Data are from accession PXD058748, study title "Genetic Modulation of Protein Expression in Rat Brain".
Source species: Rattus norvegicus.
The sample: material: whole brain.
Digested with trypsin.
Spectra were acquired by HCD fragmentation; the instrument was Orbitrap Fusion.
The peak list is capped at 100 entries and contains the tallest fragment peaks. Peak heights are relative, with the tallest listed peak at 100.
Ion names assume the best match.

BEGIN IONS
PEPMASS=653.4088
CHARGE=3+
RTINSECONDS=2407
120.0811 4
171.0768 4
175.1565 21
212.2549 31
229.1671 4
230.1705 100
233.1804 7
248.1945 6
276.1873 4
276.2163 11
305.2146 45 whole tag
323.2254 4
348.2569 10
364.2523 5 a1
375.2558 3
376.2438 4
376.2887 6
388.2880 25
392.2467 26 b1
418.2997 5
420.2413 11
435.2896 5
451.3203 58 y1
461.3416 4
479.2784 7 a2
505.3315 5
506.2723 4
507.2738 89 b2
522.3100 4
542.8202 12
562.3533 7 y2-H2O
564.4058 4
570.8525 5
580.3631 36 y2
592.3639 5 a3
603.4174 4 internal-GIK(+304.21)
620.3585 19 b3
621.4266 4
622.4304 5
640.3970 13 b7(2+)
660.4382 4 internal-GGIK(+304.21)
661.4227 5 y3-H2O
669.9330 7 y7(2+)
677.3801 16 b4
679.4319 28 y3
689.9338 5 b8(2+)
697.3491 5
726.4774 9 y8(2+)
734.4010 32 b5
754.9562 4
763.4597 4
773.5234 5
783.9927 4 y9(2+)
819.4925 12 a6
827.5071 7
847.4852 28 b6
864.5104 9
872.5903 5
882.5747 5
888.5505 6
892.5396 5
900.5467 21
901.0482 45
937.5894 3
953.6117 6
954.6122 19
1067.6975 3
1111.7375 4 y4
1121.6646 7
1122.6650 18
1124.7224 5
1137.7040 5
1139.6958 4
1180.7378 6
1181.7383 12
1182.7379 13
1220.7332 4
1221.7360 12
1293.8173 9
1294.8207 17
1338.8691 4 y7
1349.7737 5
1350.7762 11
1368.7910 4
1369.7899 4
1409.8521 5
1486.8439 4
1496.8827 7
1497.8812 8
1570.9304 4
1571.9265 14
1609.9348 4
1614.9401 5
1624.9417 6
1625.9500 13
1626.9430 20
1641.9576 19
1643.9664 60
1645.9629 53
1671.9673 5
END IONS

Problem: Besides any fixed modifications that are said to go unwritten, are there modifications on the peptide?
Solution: Yes, the peptide carries a TMTpro tag on the N-terminus, a TMTpro tag on K7 and a TMTpro tag on K10.

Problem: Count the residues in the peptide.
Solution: A total of 10 residues.

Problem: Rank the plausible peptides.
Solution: (+304.21)-SDLGGIK(+304.21)VEK(+304.21)
Confidence in the match: firm

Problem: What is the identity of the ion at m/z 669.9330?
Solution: Assignment for m/z 669.9330: y7(2+), i.e. the last 7 residues (GGIKVEK), charge 2+.

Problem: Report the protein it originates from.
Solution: Cathepsin D (Ctsd, P24268), residues 162 to 171.

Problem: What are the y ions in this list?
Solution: y1, y2, y3, y4, y7, y8 and y9.

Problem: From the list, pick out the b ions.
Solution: b1, b2, b3, b4, b5, b6, b7 and b8.